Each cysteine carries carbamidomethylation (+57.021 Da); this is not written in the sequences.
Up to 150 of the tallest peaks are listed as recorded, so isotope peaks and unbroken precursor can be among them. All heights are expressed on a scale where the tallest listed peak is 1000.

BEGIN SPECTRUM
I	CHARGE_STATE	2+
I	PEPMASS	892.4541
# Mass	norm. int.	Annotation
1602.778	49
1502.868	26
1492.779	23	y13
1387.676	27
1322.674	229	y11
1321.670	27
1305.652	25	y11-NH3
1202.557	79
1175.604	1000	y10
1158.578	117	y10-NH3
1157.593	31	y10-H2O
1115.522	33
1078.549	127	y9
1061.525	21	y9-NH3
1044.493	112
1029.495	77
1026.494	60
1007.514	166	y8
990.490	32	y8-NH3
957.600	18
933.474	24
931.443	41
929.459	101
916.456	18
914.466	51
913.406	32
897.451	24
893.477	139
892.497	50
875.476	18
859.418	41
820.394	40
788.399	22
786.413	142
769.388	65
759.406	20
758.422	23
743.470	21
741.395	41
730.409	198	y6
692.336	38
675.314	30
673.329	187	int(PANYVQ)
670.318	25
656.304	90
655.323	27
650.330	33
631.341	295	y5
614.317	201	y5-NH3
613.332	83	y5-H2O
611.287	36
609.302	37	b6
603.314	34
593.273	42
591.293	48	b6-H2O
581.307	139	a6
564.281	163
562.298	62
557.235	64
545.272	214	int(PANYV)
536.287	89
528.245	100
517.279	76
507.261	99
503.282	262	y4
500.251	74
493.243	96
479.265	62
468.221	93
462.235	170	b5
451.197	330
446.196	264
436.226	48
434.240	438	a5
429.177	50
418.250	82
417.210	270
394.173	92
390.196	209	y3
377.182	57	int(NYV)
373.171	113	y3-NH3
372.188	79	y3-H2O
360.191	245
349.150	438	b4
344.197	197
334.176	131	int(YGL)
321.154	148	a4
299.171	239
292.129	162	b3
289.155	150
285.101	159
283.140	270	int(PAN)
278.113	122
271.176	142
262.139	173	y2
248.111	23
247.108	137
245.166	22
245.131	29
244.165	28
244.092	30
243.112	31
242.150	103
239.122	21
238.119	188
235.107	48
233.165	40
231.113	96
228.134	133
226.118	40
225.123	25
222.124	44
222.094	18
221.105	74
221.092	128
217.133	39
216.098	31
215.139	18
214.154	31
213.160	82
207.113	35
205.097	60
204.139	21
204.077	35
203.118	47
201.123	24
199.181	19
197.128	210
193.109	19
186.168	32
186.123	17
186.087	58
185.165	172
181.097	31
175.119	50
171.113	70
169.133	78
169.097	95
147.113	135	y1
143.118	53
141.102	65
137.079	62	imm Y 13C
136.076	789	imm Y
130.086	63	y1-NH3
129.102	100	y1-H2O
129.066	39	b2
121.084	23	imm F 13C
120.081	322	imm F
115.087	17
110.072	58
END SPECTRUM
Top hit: GAYGLFPANYVQLQDK - 99%
PTMs: none | Elemental formula: C83H122N20O24 | Calculated mass: 1782.8941 Da | Share of listed intensity explained: 48% | Observed mass: 1782.894 Da

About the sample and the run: The study's record names Spodoptera frugiperda and Trichoplusia ni. Recorded for this sample: strain: Sf21; material: cells; extract: tryptic peptides, high pH reversed-phase prefractionated; method: MaxQuant Andromeda peak list, HCD FTMS. Proteolysis was carried out with trypsin. Multiply charged fragments may be listed at their singly charged m/z, since the data were charge-deconvoluted.